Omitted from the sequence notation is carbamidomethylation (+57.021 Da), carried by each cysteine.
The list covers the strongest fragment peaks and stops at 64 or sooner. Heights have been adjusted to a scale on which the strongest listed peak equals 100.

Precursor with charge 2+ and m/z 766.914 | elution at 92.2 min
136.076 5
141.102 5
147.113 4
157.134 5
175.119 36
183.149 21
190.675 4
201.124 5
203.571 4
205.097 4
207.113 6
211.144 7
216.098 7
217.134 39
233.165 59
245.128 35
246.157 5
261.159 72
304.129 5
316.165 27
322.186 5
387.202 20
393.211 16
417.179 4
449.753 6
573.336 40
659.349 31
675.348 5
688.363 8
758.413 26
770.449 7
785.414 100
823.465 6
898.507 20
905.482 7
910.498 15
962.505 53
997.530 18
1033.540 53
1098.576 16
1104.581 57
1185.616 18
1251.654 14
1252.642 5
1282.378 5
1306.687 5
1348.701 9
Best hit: ALPFAAGFVGQVEAR
How sure: 99%
Alternative assignments: none
Modified residues: none
Matched intensity: 37%
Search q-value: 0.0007
Protein: RuvB-like helicase (KK1_000356, A0A151SHI8)
Position in protein: 35-49
Protein's organism: Cajanus cajan
Marked peaks: a2 = 157.134, y1 = 175.119, y2 = 246.157, int(PFA) = 316.165, int(PFAA) = 387.202, y6 = 659.349, y7 = 758.413, y8 = 905.482, y9 = 962.505, y10 = 1033.540, y11 = 1104.581, y12 = 1251.654, y13 = 1348.701

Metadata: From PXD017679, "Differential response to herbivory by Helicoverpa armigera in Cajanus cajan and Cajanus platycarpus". The sample material stems from Cajanus cajan. Recorded for this sample: material: leaf. Digestion: trypsin. What were the spectra measured on? Q Exactive HF.